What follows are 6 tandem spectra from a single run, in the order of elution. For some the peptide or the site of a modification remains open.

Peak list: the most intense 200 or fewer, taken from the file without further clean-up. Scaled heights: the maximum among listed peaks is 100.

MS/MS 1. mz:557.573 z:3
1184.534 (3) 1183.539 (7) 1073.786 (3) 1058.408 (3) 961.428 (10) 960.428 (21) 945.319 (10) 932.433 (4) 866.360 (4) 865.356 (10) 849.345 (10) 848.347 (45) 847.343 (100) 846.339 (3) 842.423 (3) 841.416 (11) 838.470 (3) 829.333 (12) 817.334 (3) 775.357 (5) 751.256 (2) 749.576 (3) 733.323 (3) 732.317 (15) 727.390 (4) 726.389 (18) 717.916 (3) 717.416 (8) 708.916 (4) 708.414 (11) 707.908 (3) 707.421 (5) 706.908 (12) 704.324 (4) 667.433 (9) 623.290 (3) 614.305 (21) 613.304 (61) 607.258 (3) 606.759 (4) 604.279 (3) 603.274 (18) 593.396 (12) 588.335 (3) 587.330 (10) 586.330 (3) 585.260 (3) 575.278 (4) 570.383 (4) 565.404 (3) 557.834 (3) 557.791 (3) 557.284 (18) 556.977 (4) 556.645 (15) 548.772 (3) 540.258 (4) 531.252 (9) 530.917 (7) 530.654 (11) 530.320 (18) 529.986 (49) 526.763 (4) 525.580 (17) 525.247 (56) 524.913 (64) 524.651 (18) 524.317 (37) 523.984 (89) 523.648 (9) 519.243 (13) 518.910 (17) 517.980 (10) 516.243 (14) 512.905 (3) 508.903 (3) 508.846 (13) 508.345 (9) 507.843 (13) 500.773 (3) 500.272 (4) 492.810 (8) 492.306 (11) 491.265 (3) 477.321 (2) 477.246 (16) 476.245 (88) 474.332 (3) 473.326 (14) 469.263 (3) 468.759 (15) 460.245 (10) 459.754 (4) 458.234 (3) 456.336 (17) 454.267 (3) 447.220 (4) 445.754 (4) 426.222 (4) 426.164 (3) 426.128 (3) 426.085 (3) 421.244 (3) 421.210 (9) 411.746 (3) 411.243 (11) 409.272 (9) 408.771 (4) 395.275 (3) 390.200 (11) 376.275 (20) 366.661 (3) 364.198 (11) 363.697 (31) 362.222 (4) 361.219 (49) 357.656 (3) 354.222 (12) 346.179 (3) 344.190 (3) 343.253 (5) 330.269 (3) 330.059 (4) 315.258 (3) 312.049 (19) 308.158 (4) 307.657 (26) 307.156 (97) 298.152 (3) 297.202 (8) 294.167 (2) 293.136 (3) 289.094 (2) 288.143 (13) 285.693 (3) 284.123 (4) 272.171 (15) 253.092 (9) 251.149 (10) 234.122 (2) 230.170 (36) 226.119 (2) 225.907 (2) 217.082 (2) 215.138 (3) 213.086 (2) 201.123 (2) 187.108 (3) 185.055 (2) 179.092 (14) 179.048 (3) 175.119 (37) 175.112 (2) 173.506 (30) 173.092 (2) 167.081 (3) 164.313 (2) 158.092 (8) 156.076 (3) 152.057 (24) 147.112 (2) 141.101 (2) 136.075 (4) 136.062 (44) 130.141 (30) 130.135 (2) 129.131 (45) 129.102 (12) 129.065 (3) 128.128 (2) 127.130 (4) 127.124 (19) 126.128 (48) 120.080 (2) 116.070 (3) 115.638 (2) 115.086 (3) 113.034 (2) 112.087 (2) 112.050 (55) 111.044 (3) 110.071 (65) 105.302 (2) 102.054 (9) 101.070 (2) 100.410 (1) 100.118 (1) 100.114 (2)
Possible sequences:
  [TMT6plex]-C[Carbamidomethyl]GS[Phospho]SEDLHDSVR, 80%
  [TMT6plex]-C[Carbamidomethyl]GSS[Phospho]EDLHDSVR, 20%
The site of the modification is ambiguous.
From protein: Hepatoma-derived growth factor-related protein 2 (HDGFL2, Q7Z4V5)
Organism: Homo sapiens
Peak labels, taking the likeliest candidate: b6-H3PO4+ 847.343; y5++ 307.156; y4+ 476.245; H immonium 110.071; prec-H3PO4+++ 524.913; y5+ 613.304; prec-H3PO4+++ isotope 525.247; y3+ 361.219; tag reporter 126.128; tag reporter 129.131; b6-H3PO4+ isotope 848.347; y1+ 175.119; tag ion 230.170; y6++ 363.697; tag reporter 130.141; y5++ isotope 307.657; y5+ isotope 614.305; b7-H3PO4+ 960.428; tag reporter 127.124; y6+ 726.389; b4-H3PO4+ 603.274; prec-H3PO4+++ 2nd isotope 525.580; y4+ isotope 477.246; b5-H3PO4+ 732.317; b3-H3PO4+ 516.243; y6++ isotope 364.198; y7+ 841.416; b1+ 390.200; b6+ 945.319; internal LH 251.149; b7-H3PO4+ isotope 961.428; b6-H3PO4+ 2nd isotope 849.345; E immonium 102.054; internal HD 253.092; y7++ 421.210; y1-NH3+ 158.092; y11-H3PO4+ 1183.539; b2+ 447.220; b9-H3PO4++ 606.759; y6+ isotope 727.390; y5++ 2nd isotope 308.158; tag reporter 127.130; y3+ isotope 362.222; y11-H3PO4+ isotope 1184.534; b9-H3PO4++ isotope 607.258; internal SV 187.108; b5-H3PO4+ isotope 733.323; y7+ isotope 842.423; y3-NH3+ 344.190; b7+ 1058.408; y4-H2O+ 458.234; y5-H2O++ 298.152; b4-H3PO4+ isotope 604.279; tag reporter 130.135; tag reporter 128.128; internal SE 217.082; R-NH3 immonium 112.087

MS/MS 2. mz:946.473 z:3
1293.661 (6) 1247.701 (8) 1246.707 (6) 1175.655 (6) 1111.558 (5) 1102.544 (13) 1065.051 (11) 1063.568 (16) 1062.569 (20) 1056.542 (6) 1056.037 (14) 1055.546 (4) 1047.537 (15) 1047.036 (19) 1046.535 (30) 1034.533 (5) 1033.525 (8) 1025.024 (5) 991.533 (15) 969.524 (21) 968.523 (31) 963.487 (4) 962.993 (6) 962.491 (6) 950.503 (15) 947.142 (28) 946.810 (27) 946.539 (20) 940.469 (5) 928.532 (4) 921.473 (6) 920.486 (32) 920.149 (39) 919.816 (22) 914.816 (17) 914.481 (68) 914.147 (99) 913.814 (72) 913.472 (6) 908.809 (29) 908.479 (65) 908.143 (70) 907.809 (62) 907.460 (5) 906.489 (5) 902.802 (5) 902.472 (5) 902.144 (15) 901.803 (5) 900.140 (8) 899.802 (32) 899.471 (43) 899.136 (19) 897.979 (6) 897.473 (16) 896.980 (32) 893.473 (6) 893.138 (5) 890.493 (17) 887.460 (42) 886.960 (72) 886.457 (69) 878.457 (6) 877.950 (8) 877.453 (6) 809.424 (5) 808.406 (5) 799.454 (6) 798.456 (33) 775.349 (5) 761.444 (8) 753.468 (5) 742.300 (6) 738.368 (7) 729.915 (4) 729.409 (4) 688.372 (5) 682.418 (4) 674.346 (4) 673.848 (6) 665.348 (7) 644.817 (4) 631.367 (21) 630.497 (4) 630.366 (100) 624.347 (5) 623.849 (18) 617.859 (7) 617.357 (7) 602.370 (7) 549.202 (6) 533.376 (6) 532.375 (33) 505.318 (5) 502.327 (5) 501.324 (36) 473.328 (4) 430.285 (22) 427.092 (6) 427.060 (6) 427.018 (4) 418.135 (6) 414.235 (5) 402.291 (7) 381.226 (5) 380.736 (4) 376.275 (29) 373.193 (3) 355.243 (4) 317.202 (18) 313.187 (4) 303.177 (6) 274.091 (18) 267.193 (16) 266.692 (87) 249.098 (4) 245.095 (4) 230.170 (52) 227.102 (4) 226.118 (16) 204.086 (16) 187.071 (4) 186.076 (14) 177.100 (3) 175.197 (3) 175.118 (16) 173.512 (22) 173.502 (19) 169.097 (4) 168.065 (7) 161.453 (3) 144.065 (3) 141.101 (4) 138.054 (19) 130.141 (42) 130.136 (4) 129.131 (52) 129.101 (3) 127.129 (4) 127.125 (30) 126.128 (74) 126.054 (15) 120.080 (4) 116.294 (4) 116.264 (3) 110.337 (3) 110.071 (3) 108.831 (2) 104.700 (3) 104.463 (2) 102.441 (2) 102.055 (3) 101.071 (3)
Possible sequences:
  [TMT6plex]-SLAEPATS[Phospho]PGGNAEALATEGGDK[TMT6plex]R, 85%
  [TMT6plex]-SLAEPAT[Phospho]SPGGNAEALATEGGDK[TMT6plex]R, 15%
The site of the modification is ambiguous.
Cleavages seen: 16 of 23
From protein: Zinc finger and BTB domain-containing protein 17 (ZBTB17, Q13105)
Organism: Homo sapiens
Order not fixed by the main ion series: P5-A6, T7-S8, P9-G10, G11-A13, G20-D22
Peak labels, taking the likeliest candidate: b4+ 630.366; prec-H3PO4+++ isotope 914.147; y2++ 266.692; tag reporter 126.128; prec-H3PO4+++ 913.814; y16++ isotope 886.960; y16++ 886.457; prec-H3PO4+++ 2nd isotope 914.481; tag ion 230.170; tag reporter 129.131; tag reporter 130.141; y16++ 2nd isotope 887.460; b3+ 501.324; y2+ 532.375; b6+ 798.456; b8-H3PO4+ 968.523; tag reporter 127.125; b2+ 430.285; b8-H3PO4+ isotope 969.524; b4+ isotope 631.367; y8+ 1062.569; b1+ 317.202; y10++ 623.849; prec-H3PO4+++ 3rd isotope 914.816; y6+ 890.493; y8+ isotope 1063.568; y2++ isotope 267.193; y1+ 175.118; y7+ 991.533; y5+ 761.444; y16-NH3++ 877.950; a4+ 602.370; a2+ 402.291; y16-H2O++ 877.453; y2+ isotope 533.376; y16-NH3++ isotope 878.457; y9+ 1175.655; b6+ isotope 799.454; b12-H3PO4+ 1293.661; y5++ 381.226; y10++ isotope 624.347; y14++ 809.424; prec-H2O+++ 940.469; b3+ isotope 502.327; y11++ 688.372; y20-H3PO4++ 1055.546; internal PA 169.097; internal EP 227.102; a3+ 473.328; internal EG 187.071; tag reporter 127.129; tag reporter 130.136; internal PA-CO 141.101; E immonium 102.055

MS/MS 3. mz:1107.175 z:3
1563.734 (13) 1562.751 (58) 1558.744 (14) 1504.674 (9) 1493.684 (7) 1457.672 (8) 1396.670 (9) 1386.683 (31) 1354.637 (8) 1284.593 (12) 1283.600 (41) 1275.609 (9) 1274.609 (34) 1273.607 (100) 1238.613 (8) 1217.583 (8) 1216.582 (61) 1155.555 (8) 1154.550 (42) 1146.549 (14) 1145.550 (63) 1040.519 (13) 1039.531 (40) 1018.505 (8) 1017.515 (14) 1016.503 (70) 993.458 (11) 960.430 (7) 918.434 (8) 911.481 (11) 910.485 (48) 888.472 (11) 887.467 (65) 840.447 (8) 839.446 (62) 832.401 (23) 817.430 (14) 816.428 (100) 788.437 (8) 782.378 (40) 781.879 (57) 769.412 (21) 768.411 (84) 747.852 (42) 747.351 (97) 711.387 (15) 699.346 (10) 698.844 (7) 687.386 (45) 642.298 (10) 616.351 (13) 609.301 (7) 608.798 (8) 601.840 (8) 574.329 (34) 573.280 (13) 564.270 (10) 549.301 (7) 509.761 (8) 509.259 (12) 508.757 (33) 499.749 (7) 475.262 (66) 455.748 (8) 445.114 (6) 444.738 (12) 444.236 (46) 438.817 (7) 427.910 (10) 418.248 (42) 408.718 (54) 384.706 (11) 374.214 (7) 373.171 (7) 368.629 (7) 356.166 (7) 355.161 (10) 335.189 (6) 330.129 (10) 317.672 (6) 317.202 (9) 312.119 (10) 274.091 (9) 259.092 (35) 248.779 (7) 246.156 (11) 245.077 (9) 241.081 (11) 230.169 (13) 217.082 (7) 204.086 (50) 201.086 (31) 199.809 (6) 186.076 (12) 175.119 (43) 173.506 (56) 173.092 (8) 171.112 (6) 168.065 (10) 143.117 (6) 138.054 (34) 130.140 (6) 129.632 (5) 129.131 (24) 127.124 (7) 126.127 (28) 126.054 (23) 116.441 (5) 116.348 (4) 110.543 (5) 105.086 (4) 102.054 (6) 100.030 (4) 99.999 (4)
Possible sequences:
  [TMT6plex]-STPTAEAEEAGIGDTPS[Phospho]LEDEAAGHVTQAR, 95%
Cleavages seen: 25 of 29
From protein: Isoform Tau-B of Microtubule-associated protein tau (MAPT, P10636-4)
Organism: Homo sapiens
Order not fixed by the main ion series: P3-T4, G13-D14, T15-S17
Peak labels: b6+ 816.428; b11+ 1273.607; y7+ 768.411; b8+ 1016.503; y4+ 475.262; b7+ 887.467; b9+ 1145.550; y8+ 839.446; b10+ 1216.582; y15-H3PO4+ 1562.751; y15-H3PO4++ 781.879; y9+ 910.485; b5+ 687.386; y1+ 175.119; b2+ 418.248; y11+ 1154.550; y12+ 1283.600; y10+ 1039.531; y15-H3PO4++ isotope 782.378; internal EE 259.092; b11+ isotope 1274.609; y5+ 574.329; b12+ 1386.683; internal AE 201.086; tag reporter 126.127; tag reporter 129.131; y16-H3PO4++ 832.401; y7+ isotope 769.412; y6+ 711.387; b8+ isotope 1017.515; b6+ isotope 817.430; b14+ 1558.744; b9+ isotope 1146.549; tag ion 230.169; b4+ 616.351; y12+ isotope 1284.593; y2+ 246.156; internal EE-H2O 241.081; y9+ isotope 911.481; b7+ isotope 888.472; y7++ 384.706; internal EAE 330.129; y13++ isotope 699.346; internal EAE-H2O 312.119; y12++ 642.298; internal ED 245.077; b11+ 2nd isotope 1275.609; b1+ 317.202; y13+ 1396.670; internal TA 173.092; y9++ 455.748; y8+ isotope 840.447; b10+ isotope 1217.583; y11+ isotope 1155.555; y18-H3PO4++ 918.434; a6+ 788.437; y13++ 698.844; y3+ 374.214; internal TAEA 373.171; internal DT 217.082; tag reporter 127.124; internal GI-CO 143.117; internal GI 171.112; E immonium 102.054; tag reporter 130.140

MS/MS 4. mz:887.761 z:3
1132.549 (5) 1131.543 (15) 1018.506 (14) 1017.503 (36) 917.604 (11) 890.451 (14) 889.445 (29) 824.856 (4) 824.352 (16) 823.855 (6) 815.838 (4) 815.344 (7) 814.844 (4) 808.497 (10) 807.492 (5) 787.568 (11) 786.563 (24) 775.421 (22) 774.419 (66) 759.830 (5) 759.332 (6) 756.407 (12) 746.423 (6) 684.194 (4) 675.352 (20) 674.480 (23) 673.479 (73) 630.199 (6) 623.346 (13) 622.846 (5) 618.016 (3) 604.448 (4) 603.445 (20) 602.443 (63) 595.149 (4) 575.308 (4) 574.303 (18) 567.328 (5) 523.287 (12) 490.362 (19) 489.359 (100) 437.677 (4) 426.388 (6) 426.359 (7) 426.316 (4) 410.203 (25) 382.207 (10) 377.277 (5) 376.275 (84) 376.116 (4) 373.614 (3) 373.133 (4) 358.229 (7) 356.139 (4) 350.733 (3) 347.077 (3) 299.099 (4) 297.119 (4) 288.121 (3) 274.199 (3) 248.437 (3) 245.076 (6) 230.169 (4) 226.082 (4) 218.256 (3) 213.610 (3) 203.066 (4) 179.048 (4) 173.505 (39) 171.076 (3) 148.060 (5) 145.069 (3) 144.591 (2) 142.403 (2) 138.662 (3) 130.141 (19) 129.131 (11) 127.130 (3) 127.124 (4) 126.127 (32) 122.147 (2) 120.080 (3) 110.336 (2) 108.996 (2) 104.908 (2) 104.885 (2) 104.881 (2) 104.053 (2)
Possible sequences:
  [TMT6plex]-QSETVDQNSDS[Phospho]DEMLAILK[TMT6plex], 65%
  [TMT6plex]-QSETVDQNS[Phospho]DSDEMLAILK[TMT6plex], 35%
The site of the modification is ambiguous.
From protein: Transcriptional regulator ATRX (ATRX, P46100)
Organism: Homo sapiens
Peak labels, taking the likeliest candidate: y2+ 489.359; y1+ 376.275; y4+ 673.479; b5+ 774.419; y3+ 602.443; b7+ 1017.503; tag reporter 126.127; b6+ 889.445; y5+ 786.563; y4+ isotope 674.480; b5+ isotope 775.421; y3+ isotope 603.445; b4+ 675.352; y2+ isotope 490.362; tag reporter 130.141; b3+ 574.303; b8+ 1131.543; b6+ isotope 890.451; b7+ isotope 1018.506; b5-H2O+ 756.407; y6+ 917.604; tag reporter 129.131; y5+ isotope 787.568; b1+ 358.229; a5+ 746.423; internal DE 245.076; b8+ isotope 1132.549; y1+ isotope 377.277; internal SD 203.066; y3+ 2nd isotope 604.448; tag reporter 127.124; tag ion 230.169; b3+ isotope 575.308; internal DEM 376.116; tag reporter 127.130; M immonium 104.053

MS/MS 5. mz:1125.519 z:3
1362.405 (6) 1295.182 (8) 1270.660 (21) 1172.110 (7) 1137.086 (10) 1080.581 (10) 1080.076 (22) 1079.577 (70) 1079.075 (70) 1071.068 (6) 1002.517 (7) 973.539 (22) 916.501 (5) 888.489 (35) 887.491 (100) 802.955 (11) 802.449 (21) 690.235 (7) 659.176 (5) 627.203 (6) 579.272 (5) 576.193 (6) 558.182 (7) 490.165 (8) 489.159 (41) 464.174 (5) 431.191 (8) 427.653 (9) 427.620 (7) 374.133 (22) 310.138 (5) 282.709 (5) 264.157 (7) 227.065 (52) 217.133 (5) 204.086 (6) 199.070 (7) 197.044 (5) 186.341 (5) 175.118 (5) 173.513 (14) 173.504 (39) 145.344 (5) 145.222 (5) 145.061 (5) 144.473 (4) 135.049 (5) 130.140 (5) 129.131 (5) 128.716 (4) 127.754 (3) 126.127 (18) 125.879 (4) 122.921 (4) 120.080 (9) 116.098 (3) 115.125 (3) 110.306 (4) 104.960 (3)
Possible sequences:
  [Acetyl]-S[Phospho]DFDSNPFADPDLNNPFK[TMT6plex]DPSVTQVTR, 90%
Cleavages seen: 7 of 26
From protein: Secretory carrier-associated membrane protein 1 (SCAMP1, O15126)
Organism: Homo sapiens
Order not fixed by the main ion series: S1-F8, A9-D10, P11-L13, P16-K18, P20-T26
Peak labels: y8+ 887.491; y17++ 1079.075; y17++ isotope 1079.577; b2-H3PO4+ 227.065; b4-H3PO4+ 489.159; y8+ isotope 888.489; y17++ 2nd isotope 1080.076; b3-H3PO4+ 374.133; y12++ 802.449; tag reporter 126.127; y12++ isotope 802.955; y17++ 3rd isotope 1080.581; F immonium 120.080; b4-H3PO4+ isotope 490.165; internal PFAD 431.191; b6-H3PO4+ 690.235; y9+ 1002.517; y19++ 1172.110; b5-H3PO4+ 576.193; internal FDSN 464.174; y14++ 916.501; y1+ 175.118; tag reporter 130.140; tag reporter 129.131

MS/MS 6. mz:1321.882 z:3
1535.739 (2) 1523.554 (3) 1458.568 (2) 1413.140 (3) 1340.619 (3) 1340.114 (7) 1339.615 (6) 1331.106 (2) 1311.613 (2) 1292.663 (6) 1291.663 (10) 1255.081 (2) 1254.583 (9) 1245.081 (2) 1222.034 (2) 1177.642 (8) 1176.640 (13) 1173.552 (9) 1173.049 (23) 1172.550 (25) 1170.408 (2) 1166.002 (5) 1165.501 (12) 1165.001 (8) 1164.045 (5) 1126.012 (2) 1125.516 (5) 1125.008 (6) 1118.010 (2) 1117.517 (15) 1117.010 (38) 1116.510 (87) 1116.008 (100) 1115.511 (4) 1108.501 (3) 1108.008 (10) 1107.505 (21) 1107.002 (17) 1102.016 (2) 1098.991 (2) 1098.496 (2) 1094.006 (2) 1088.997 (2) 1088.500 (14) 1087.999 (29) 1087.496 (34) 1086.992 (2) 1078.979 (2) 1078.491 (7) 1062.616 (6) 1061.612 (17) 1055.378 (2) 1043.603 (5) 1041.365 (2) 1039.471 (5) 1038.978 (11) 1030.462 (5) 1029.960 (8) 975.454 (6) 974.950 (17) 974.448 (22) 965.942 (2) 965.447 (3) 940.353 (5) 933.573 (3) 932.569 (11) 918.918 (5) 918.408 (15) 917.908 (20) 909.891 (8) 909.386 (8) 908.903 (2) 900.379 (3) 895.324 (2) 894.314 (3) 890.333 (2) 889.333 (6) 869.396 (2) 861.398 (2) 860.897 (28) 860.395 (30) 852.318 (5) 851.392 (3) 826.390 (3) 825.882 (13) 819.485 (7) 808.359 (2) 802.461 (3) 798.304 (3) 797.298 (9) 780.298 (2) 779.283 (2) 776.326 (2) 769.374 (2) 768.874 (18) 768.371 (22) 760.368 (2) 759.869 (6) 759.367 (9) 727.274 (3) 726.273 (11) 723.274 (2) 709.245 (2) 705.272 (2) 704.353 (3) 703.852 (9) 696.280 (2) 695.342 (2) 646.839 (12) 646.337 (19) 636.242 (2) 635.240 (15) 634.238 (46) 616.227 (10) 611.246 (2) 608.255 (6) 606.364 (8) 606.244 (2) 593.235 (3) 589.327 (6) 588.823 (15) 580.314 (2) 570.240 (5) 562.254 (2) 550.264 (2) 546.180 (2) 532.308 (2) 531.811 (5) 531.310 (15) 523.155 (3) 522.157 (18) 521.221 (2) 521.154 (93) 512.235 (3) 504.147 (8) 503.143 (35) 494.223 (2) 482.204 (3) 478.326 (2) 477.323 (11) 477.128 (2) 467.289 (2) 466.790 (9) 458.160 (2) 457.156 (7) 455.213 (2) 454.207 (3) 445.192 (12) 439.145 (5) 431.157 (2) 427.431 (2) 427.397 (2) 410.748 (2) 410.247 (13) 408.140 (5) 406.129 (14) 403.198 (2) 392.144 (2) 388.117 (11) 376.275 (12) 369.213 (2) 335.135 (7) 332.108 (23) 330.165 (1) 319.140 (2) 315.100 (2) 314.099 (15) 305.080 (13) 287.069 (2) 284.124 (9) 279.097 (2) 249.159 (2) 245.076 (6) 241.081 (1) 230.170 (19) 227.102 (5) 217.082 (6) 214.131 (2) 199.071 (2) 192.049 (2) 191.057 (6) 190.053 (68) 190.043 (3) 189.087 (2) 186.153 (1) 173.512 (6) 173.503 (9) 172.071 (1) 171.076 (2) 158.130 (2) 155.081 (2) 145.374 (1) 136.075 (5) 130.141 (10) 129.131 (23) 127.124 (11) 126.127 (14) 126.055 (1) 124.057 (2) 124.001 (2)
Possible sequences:
  [Acetyl]-M[Oxidation]DTDLYDEFGNYIGPELDS[Phospho]DEDDDELGRETK[TMT6plex], 99%
Cleavages seen: 20 of 30
From protein: 116 kDa U5 small nuclear ribonucleoprotein component (EFTUD2, Q15029)
Organism: Homo sapiens
Order not fixed by the main ion series: D7-E8, F9-I13, G14-D18, G27-R28
Peak labels: y18-H3PO4++ 1116.008; b4+ 521.154; y18-H3PO4++ isotope 1116.510; b1+ 190.053; b5+ 634.238; y18-H3PO4++ 2nd isotope 1117.010; b4-H2O+ 503.143; y17-H3PO4++ 1087.496; y13-H3PO4++ 860.395; y17-H3PO4++ isotope 1087.999; y13-H3PO4++ isotope 860.897; y19-H3PO4++ 1172.550; y19-H3PO4++ isotope 1173.049; tag reporter 129.131; internal DTD 332.108; y15-H3PO4++ 974.448; y11++ 768.371; y14-H3PO4++ 917.908; tag ion 230.170; y9++ 646.337; b4+ isotope 522.157; y11++ isotope 768.874; y15-H3PO4++ isotope 974.950; y7+ 1061.612; y14-H3PO4++ isotope 918.408; internal DTD-H2O 314.099; y7++ 531.310; b5+ isotope 635.240; y8++ 588.823; y18-H3PO4++ 3rd isotope 1117.517; b3+ 406.129; tag reporter 126.127; y17-H3PO4++ 2nd isotope 1088.500; y8+ 1176.640; y5++ 410.247; b2+ 305.080; y12++ 825.882; y1+ 376.275; y9++ isotope 646.839; internal DTDL 445.192; y18++ isotope 1165.501; tag reporter 127.124; y6+ 932.569; y2+ 477.323; b3-H2O+ 388.117; y16-H3PO4++ 1038.978; y9+ 1291.663; b5-H2O+ 616.227; tag reporter 130.141; b6+ 797.298; y10++ 703.852; y19-H3PO4++ 2nd isotope 1173.552; y6++ 466.790; y11-H2O++ 759.367; internal GPE 284.124; y3+ 606.364; b4-H2O+ isotope 504.147; y13++ 909.386; y13++ isotope 909.891; y8+ isotope 1177.642; y18++ 1165.001; y22-H3PO4++ isotope 1340.114; y5+ 819.485; b4-CH4SO+ 457.156; internal GNY 335.135; internal DE 245.076; y22-H3PO4++ 1339.615; internal DT 217.082; y9+ isotope 1292.663; y8++ isotope 589.327; b1+ isotope 191.057; y7+ isotope 1062.616; y11-H2O++ isotope 759.869; y15-H3PO4++ 2nd isotope 975.454; y16-H3PO4++ isotope 1039.471; y7-H2O+ 1043.603; b5-CH4SO+ 570.240; y18++ 2nd isotope 1166.002; internal PE 227.102; Y immonium 136.075; internal YDE 408.140; y7++ isotope 531.811; y12++ isotope 826.390; b6+ isotope 798.304; internal FGNY 482.204; y5-NH3+ 802.461; y6+ isotope 933.573; y23-H3PO4++ 1413.140; y22-H3PO4++ 2nd isotope 1340.619; b7-H2O+ 894.314; y13-H2O++ 900.379; y10++ isotope 704.353; b4+ 2nd isotope 523.155; y5++ isotope 410.748; y11++ 2nd isotope 769.374; internal FGN 319.140; internal DT-CO 189.087; y11+ 1535.739; internal DTD-H2O isotope 315.100; internal YD 279.097; b12-CH4SO+ 1458.568; y2+ isotope 478.326; internal DT-H2O 199.071; b6-H2O+ 779.283; y13-H3PO4++ 2nd isotope 861.398; internal LYDE 521.221; internal PELD 455.213; b5+ 2nd isotope 636.242; b8+ 1041.365; y17-H3PO4++ 3rd isotope 1088.997; y10-NH3++ 695.342; internal DEF 392.144; y6++ isotope 467.289; internal GP 155.081; b7-H2O+ isotope 895.324; y11-H2O++ 2nd isotope 760.368; y8-NH3++ 580.314; b2-H2O+ 287.069; a5+ 606.244; b4-CH4SO+ isotope 458.160; y7++ 2nd isotope 532.308; internal GR 214.131; internal TDL 330.165; internal GN 172.071; b2-CH4SO+ 241.081

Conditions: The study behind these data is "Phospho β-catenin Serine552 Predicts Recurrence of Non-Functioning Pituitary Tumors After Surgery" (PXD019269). The material is from Homo sapiens. Digest: trypsin. Spectra were recorded on LTQ Orbitrap using HCD fragmentation.